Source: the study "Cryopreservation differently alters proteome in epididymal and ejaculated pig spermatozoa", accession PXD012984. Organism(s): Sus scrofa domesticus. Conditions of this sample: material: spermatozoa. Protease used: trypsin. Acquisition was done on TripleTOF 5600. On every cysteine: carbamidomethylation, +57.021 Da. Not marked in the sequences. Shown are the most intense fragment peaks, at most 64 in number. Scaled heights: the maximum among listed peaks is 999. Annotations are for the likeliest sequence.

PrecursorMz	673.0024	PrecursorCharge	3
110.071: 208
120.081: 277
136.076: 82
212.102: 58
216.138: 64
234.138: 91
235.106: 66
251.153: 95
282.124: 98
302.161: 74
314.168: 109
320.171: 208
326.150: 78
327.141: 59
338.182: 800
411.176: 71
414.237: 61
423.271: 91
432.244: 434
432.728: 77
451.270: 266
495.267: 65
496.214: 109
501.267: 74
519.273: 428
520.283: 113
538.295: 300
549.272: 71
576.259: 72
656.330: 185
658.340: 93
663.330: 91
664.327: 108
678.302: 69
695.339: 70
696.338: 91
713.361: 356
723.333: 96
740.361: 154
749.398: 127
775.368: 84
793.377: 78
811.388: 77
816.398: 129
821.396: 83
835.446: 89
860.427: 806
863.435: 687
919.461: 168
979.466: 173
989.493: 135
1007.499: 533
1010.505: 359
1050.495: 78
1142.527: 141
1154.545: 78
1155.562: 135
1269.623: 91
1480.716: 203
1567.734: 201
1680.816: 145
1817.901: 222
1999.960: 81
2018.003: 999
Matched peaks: immonium H 110.071, immonium F 120.081, PN internal 212.102, y2-H2O 216.138, b3-H2O 320.171, b3 338.182, y4-H2O 414.237, a4 423.271, y4 432.244, b4 451.270, y5-H2O 501.267, y5 519.273, b5-H2O 520.283, b5 538.295, y6 656.330, y7-H2O 695.339, y7-NH3 696.338, y7 713.361, y13++ 740.361, b7 749.398, y14-NH3++ 775.368, b14++ 793.377, a8 835.446, y8 860.427, b8 863.435, y9-H2O 989.493, y9 1007.499, b9 1010.505, y10 1154.545, b13-H2O 1480.716, b14-H2O 1567.734
Possible peptides:
#1 SLHLSPNNFFFGHSPTSK | 99%
Modifications: none
Molecular formula: C93H133N25O26
Monoisotopic mass: 2015.9854 Da
Explained intensity: 64%
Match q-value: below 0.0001
From protein: Beta-hexosaminidase subunit beta (HEXB, Q29548)
Protein positions: 45-62
Species: Sus scrofa
Precursor neutral mass: 2015.985 Da